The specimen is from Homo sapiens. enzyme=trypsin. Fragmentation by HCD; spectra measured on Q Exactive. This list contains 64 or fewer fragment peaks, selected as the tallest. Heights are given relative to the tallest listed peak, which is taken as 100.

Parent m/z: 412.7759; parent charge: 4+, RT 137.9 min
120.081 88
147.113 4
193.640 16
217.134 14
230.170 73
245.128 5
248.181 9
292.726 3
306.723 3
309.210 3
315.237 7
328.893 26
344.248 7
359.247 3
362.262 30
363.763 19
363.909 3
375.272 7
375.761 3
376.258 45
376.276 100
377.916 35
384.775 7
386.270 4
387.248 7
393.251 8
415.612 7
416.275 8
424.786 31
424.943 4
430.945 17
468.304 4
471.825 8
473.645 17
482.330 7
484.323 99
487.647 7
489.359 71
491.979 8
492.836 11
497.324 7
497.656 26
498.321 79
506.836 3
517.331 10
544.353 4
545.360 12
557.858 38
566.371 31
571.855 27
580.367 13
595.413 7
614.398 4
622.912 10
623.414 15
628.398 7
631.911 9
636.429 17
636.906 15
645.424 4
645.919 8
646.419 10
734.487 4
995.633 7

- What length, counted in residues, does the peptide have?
  9 residues in total.

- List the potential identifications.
  (tmt)-RIIRPFFLK(tmt) (99%)

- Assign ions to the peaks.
  376.276,y1
489.359,y2
636.429,y3
631.911,y8++
386.270,b1
193.640,b1++
306.723,b3++
384.775,b4++
506.836,b6++
580.367,b7++
387.248,b7+++
636.906,b8++
424.943,b8+++
359.247,y1-NH3
482.330,b2-NH3
595.413,b3-NH3
376.258,b4-NH3++
424.786,b5-NH3++
995.633,b6-NH3
498.321,b6-NH3++
571.855,b7-NH3++
628.398,b8-NH3++
217.134,internal PF-CO
245.128,internal PF
120.081,Imm-F
230.170,intact tag

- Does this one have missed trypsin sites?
  1 found, after R1.

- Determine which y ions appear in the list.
  y1, y2, y3 and y8.